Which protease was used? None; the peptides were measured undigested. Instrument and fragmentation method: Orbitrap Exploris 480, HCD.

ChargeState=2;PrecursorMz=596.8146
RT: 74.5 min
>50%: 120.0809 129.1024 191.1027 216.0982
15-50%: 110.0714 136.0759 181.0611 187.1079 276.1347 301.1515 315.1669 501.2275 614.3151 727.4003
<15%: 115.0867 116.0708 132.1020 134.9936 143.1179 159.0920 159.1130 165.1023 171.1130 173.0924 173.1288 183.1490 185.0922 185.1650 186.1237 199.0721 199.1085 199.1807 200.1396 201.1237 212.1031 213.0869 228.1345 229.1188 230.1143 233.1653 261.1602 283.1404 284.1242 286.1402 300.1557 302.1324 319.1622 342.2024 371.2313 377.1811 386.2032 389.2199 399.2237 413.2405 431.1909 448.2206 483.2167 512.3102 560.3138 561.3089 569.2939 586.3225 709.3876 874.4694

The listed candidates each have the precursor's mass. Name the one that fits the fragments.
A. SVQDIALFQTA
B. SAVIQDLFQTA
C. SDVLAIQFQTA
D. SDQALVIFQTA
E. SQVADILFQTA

SQVADILFQTA, option E.

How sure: 0.99
Explained peaks: 120.0809 [imm(F)], 143.1179 [int VA-CO], 171.1130 [int VA], 173.0924 [y2-H2O], 191.1027 [y2], 199.0721 [b2-NH3], 200.1396 [int QV-CO], 201.1237 [int DI-CO], 212.1031 [int QT-H2O], 216.0982 [b2], 228.1345 [int QV], 229.1188 [int DI], 230.1143 [int QT], 233.1653 [int LF-CO], 261.1602 [int LF], 276.1347 [int FQ], 286.1402 [int VAD], 300.1557 [int ADI], 301.1515 [y3-H2O], 302.1324 [y3-NH3], 315.1669 [b3], 319.1622 [y3], 342.2024 [int DIL], 377.1811 [int FQT], 386.2032 [b4], 389.2199 [int LFQ], 399.2237 [int VADI], 413.2405 [int ADIL], 448.2206 [y4-H2O], 483.2167 [b5-H2O], 501.2275 [b5], 561.3089 [y5-H2O], 586.3225 [a6], 614.3151 [b6], 709.3876 [b7-H2O], 727.4003 [b7], 874.4694 [b8]